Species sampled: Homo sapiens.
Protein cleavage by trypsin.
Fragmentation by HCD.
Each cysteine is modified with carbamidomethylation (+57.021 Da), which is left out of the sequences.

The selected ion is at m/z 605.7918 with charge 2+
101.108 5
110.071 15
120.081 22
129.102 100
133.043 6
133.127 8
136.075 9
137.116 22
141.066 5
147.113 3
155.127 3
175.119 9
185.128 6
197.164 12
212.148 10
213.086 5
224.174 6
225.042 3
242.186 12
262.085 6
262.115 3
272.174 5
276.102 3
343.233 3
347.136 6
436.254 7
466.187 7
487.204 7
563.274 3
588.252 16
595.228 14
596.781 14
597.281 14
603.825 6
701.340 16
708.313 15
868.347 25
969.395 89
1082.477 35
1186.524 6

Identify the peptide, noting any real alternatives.
KLTCLECMR, probability 0.99

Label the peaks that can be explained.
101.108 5 a1
110.071 15 ?
120.081 22 ?
129.102 100 ?
133.043 6 imm(C(cam))
133.127 8 ?
136.075 9 ?
137.116 22 ?
141.066 5 ?
147.113 3 ?
155.127 3 ?
175.119 9 y1
185.128 6 ?
197.164 12 ?
212.148 10 ?
213.086 5 ?
224.174 6 b2-H2O
225.042 3 ?
242.186 12 b2
262.085 6 internal TC
262.115 3 ?
272.174 5 ?
276.102 3 ?
343.233 3 b3
347.136 6 ?
436.254 7 ?
466.187 7 y3
487.204 7 ?
563.274 3 ?
588.252 16 ?
595.228 14 y4
596.781 14 p-H2O++
597.281 14 p-NH3++
603.825 6 ?
701.340 16 ?
708.313 15 y5
868.347 25 y6
969.395 89 y7
1082.477 35 y8
1186.524 6 ?

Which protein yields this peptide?
Zinc finger and BTB domain-containing protein 21 (ZBTB21, Q9ULJ3), residues 774 to 782.

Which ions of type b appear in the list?
b2 and b3.

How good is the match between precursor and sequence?
The theoretical value, m/z 605.7907, yields a relative error of +1.8 ppm.

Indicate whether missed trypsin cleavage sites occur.
1, after K1.